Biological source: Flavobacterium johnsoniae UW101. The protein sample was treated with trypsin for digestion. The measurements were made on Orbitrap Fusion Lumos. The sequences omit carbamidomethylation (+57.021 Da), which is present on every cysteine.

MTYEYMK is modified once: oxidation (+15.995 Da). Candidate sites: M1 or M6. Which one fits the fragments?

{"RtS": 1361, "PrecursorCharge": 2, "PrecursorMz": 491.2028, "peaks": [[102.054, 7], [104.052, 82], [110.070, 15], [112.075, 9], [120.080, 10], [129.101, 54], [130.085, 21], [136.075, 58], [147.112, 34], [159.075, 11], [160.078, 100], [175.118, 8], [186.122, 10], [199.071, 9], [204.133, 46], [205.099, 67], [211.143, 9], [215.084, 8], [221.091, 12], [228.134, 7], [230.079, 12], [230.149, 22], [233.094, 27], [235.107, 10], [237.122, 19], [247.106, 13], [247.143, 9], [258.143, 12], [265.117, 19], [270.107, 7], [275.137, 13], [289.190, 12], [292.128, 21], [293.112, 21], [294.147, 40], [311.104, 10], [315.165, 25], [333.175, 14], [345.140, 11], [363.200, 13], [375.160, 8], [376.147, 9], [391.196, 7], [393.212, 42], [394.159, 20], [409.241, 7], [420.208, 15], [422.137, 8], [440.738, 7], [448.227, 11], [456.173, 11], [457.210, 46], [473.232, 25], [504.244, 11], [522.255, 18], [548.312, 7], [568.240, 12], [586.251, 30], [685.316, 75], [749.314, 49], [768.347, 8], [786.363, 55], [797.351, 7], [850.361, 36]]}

M6 carries the modification: MTYEYM[Oxidation]K. Compatible with y(2) at 294.147, y(3) at 457.210 and y(5) at 749.314: M6. Not compatible: M1.

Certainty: very strong
Fragment ions:
E immonium 102.054
M immonium 104.052
y(1)-H2O 129.101
y(1)-NH3 130.085
Y immonium 136.075
y(1) 147.112
a(2) 205.099
b(2)-H2O 215.084
y(2)-CH4SO 230.149
b(2) 233.094
y(2) 294.147
y(5) 2+ 375.160
int(TYE-H2O) 376.147
y(3)-CH4SO 393.212
int(TYE) 394.159
int(YEY) 456.173
y(3) 457.210
y(4)-CH4SO 522.255
y(4)-H2O 568.240
y(4) 586.251
y(5)-CH4SO 685.316
y(5) 749.314
y(6)-CH4SO 786.363
y(6) 850.361